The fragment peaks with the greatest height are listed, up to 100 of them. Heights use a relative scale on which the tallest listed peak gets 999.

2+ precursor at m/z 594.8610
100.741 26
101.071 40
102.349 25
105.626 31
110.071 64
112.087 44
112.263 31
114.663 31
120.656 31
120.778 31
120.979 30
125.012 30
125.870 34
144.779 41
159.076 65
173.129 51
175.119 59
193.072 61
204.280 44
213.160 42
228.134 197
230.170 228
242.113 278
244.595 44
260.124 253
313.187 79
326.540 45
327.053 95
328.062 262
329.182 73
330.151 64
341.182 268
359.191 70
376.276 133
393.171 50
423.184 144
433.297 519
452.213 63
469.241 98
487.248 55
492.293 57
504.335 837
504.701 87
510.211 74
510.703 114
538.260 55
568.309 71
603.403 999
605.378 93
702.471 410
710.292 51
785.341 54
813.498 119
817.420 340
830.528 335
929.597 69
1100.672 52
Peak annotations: immonium Q = 101.07 | b2 = 159.08 | int VQ = 228.13 | tag ion = 230.17 | b3-H2O = 242.11 | b3 = 260.12 | int TVQ = 329.18 | b4-H2O = 341.18 | b4 = 359.19 | y1 = 376.28 | y2 = 433.30 | b5-H2O = 469.24 | b5 = 487.25 | y3 = 504.34 | b6-H2O = 568.31 | y4 = 603.40 | y5 = 702.47 | y6-NH3 = 813.50 | y6 = 830.53 | y7 = 929.60
Putative peptide: SATVQVVAGK[+229.1629] - 99%
PTMs: a TMT 6/10/11-plex tag on K10
Calculated mass: 1187.7077 Da
Precursor error: -0.2 ppm
Share of listed intensity explained: 67%
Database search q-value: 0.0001
Species: Felis catus
Neutral mass: 1187.707 Da

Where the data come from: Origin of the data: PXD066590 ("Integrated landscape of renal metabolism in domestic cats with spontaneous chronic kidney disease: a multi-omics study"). Sample: Felis catus. Sample conditions: material: kidney medulla. Proteins were subjected to digestion with trypsin. The spectra were recorded on Orbitrap Fusion Lumos.